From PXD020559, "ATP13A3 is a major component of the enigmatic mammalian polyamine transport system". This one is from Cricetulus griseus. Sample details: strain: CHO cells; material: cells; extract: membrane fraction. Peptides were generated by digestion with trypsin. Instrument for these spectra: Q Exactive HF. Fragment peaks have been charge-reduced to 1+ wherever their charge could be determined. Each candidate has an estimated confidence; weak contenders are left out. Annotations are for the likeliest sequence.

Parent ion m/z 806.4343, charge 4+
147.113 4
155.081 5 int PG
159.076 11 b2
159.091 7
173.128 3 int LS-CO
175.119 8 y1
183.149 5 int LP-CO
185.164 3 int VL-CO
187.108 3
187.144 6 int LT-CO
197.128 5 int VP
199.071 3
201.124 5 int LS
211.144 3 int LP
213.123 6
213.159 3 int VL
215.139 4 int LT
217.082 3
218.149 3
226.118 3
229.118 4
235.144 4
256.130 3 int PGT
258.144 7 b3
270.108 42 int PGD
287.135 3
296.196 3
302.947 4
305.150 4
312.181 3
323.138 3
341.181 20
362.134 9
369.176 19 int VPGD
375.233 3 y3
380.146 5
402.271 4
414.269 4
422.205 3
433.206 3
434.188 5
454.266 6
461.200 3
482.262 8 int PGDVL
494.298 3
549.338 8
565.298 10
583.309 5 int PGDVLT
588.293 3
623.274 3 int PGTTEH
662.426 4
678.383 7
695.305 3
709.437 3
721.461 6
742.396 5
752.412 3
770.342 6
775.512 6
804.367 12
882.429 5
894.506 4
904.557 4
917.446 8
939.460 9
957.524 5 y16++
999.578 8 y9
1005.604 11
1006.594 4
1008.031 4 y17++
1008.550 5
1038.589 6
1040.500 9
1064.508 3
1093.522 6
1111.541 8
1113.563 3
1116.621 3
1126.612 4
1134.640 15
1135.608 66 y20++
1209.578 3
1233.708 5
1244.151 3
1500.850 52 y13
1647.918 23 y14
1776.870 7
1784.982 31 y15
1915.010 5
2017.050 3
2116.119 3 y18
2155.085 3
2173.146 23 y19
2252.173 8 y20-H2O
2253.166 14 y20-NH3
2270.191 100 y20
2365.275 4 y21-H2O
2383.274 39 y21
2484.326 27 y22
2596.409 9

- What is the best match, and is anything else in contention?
  SAVPGDVLTLPGTTEHFPFTRPLTLAELSR
Probability: 99%

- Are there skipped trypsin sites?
  No missed cleavages.

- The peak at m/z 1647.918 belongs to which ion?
  m/z: 1647.918 | Ion: y14 | Description: the last 14 residues (FPFTRPLTLAELSR), charge 1+

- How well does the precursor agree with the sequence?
  Computed m/z 806.4344, giving -0.1 ppm error.

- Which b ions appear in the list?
  b2 and b3.